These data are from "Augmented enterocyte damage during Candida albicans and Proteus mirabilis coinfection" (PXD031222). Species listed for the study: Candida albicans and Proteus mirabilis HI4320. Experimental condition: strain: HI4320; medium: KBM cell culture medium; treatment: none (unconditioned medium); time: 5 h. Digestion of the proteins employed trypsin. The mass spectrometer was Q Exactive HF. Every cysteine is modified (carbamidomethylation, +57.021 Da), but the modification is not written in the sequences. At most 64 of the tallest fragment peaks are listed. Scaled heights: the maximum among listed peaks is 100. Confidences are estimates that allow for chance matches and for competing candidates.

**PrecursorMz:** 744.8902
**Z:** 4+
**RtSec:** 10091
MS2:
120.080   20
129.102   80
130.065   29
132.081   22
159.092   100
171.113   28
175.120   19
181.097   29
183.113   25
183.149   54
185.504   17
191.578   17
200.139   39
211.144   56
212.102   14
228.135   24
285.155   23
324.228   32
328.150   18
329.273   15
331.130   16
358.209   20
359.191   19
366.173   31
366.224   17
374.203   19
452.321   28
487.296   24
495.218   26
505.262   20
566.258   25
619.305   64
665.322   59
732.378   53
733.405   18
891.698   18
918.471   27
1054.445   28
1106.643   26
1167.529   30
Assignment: DLHEAVMEEIIKPILPTEWLNEQTK - 0.90
PTMs: none
Chemical formula: C134H214N32O42S
Calculated mass: 2975.5314 Da
Explained intensity: 70%
Species: Proteus mirabilis
Neutral mass: 2975.532 Da
Order taken from the database: D1-H3, M7-E9, I11-E18, E22-K25
Marked peaks: 505.262 is y4+ | 619.305 is y5+ | 732.378 is y6+ | 918.471 is y7+ | 366.173 is b3+ | 495.218 is b4+ | 566.258 is b5+ | 665.322 is b6+ | 1054.445 is b9+ | 1167.529 is b10+ | 129.102 is y1-H2O+ | 358.209 is y3-H2O+ | 359.191 is y3-NH3+ | 171.113 is internal-AV | 183.149 is internal-PI-CO | 200.139 is internal-LN-CO | 211.144 is internal-PI | 228.135 is internal-LN | 324.228 is internal-PIL | 328.150 is internal-PTE | 452.321 is internal-IIKP | 159.092 is imm. W